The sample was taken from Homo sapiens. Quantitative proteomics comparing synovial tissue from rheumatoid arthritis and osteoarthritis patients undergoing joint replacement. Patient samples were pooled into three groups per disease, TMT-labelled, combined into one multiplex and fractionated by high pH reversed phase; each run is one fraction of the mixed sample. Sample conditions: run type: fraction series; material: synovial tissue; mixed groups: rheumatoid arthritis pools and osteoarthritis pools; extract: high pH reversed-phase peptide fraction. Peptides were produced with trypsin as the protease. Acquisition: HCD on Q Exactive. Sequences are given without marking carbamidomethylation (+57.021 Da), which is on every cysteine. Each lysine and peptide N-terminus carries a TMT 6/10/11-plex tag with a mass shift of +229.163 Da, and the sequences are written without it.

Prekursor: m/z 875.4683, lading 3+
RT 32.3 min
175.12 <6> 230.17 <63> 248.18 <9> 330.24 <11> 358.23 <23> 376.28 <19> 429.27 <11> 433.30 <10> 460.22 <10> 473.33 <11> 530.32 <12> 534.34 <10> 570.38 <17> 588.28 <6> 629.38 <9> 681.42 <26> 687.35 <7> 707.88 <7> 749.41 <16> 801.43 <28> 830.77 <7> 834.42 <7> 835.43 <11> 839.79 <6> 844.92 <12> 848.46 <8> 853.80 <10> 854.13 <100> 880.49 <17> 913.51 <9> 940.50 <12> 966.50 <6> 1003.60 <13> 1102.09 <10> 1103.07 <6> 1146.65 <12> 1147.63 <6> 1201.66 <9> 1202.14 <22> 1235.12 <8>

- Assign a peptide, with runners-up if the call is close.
  - QATVGDINTERPGM[Oxidation]LDFTGK, probability 98%

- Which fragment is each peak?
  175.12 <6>[unassigned] 230.17 <63>[tag ion] 248.18 <9>[unassigned] 330.24 <11>[a1] 358.23 <23>[b1] 376.28 <19>[y1] 429.27 <11>[b2] 433.30 <10>[y2] 460.22 <10>[unassigned] 473.33 <11>[unassigned] 530.32 <12>[b3] 534.34 <10>[y3] 570.38 <17>[unassigned] 588.28 <6>[unassigned] 629.38 <9>[b4] 681.42 <26>[y4] 687.35 <7>[unassigned] 707.88 <7>[b11^2] 749.41 <16>[unassigned] 801.43 <28>[b6] 830.77 <7>[unassigned] 834.42 <7>[unassigned] 835.43 <11>[unassigned] 839.79 <6>[unassigned] 844.92 <12>[unassigned] 848.46 <8>[unassigned] 853.80 <10>[unassigned] 854.13 <100>[precursor-CH4SO^3] 880.49 <17>[unassigned] 913.51 <9>[unassigned] 940.50 <12>[unassigned] 966.50 <6>[unassigned] 1003.60 <13>[unassigned] 1102.09 <10>[unassigned] 1103.07 <6>[unassigned] 1146.65 <12>[unassigned] 1147.63 <6>[unassigned] 1201.66 <9>[unassigned] 1202.14 <22>[unassigned] 1235.12 <8>[unassigned]

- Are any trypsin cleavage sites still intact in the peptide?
  No.

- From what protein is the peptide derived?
  Acyl-CoA-binding protein (DBI, P07108), residues 34 to 53.